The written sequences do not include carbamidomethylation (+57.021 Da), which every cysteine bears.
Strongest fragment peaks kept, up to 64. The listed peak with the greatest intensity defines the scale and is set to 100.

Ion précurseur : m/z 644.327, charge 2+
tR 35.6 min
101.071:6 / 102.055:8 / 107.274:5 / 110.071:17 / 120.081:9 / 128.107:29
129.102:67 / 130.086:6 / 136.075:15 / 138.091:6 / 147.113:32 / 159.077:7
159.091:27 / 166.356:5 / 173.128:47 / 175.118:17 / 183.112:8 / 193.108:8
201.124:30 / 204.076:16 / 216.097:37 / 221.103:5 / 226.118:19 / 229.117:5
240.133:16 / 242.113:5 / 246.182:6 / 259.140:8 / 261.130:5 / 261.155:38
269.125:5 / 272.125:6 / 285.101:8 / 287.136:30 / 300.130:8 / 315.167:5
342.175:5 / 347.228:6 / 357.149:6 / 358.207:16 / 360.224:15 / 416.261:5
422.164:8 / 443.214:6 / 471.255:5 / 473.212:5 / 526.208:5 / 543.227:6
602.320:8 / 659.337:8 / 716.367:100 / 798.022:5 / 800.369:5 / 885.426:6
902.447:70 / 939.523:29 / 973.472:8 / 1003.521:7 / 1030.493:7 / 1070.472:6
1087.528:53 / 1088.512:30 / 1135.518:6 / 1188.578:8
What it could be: {"VTGGAWGGNQVNK": "very strong"}
Modified residues: none; Chemical formula: C55H86N18O18; Theoretical neutral mass: 1286.6367 Da; Backbone bonds with an ion: 12 of 12; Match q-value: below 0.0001; Neutral mass: 1286.639 Da
Peak assignments:
101.071:6 immonium Q / 102.055:8 n/a / 107.274:5 n/a / 110.071:17 n/a / 120.081:9 n/a / 128.107:29 n/a
129.102:67 y1-H2O / 130.086:6 y1-NH3 / 136.075:15 n/a / 138.091:6 n/a / 147.113:32 y1 / 159.077:7 TG internal
159.091:27 immonium W / 166.356:5 n/a / 173.128:47 a2 / 175.118:17 n/a / 183.112:8 b2-H2O / 193.108:8 n/a
201.124:30 b2 / 204.076:16 n/a / 216.097:37 TGG internal / 221.103:5 n/a / 226.118:19 n/a / 229.117:5 n/a
240.133:16 b3-H2O / 242.113:5 n/a / 246.182:6 n/a / 259.140:8 n/a / 261.130:5 n/a / 261.155:38 y2
269.125:5 n/a / 272.125:6 n/a / 285.101:8 n/a / 287.136:30 TGGA internal / 300.130:8 GNQ internal / 315.167:5 b4
342.175:5 NQV internal / 347.228:6 n/a / 357.149:6 GGNQ internal / 358.207:16 n/a / 360.224:15 y3 / 416.261:5 n/a
422.164:8 n/a / 443.214:6 y8-NH3 2+ / 471.255:5 y4-NH3 / 473.212:5 n/a / 526.208:5 n/a / 543.227:6 n/a
602.320:8 y5 / 659.337:8 y6 / 716.367:100 y7 / 798.022:5 n/a / 800.369:5 b9 / 885.426:6 y8-NH3
902.447:70 y8 / 939.523:29 n/a / 973.472:8 y9 / 1003.521:7 n/a / 1030.493:7 y10 / 1070.472:6 n/a
1087.528:53 y11 / 1088.512:30 n/a / 1135.518:6 n/a / 1188.578:8 y12

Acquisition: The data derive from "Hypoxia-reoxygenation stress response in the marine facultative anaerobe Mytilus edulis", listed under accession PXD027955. This sample is of Mytilus edulis origin. Experimental condition: material: digestive gland mitochondria; extract: phosphoprotein enrichment; treatment: normoxic control. Enzymatic digestion was performed using trypsin. Instrument = Q Exactive.